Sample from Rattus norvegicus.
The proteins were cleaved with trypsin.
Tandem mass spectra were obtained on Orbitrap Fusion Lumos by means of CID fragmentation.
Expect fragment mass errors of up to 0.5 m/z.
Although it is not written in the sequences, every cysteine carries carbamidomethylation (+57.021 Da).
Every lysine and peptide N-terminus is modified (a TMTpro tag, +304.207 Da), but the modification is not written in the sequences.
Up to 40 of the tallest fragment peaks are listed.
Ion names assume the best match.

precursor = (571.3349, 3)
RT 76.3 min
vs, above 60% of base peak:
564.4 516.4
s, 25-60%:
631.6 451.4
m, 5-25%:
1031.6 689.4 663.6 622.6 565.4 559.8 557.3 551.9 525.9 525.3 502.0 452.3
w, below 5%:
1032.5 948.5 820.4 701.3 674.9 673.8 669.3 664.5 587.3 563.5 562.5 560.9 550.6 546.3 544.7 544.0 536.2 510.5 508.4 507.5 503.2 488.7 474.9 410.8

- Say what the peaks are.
  410.8 b(5)²⁺; 451.4 y(1); 452.3 y(1)+i; 474.9 b(6)²⁺; 516.4 b(7)-H2O²⁺; 525.3 b(7)²⁺; 564.4 y(2); 565.4 y(2)+i; 631.6 b(9)²⁺; 663.6 y(3); 664.5 y(3)+i; 689.4 b(4); 820.4 b(5); 948.5 b(6); 1031.6 b(7)-H2O

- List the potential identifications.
    TGPEMQTVLK, confident

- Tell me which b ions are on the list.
  b4, b5, b6, b7 and b9.

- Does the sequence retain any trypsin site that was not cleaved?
  No site was missed.

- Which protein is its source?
  Multiple inositol polyphosphate phosphatase 1 (Minpp1, O35217), residues 248 to 257 (shared; other genes: 1).

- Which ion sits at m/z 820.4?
  Assignment for m/z 820.4: b(5), i.e. the first 5 residues (TGPEM), charge 1+.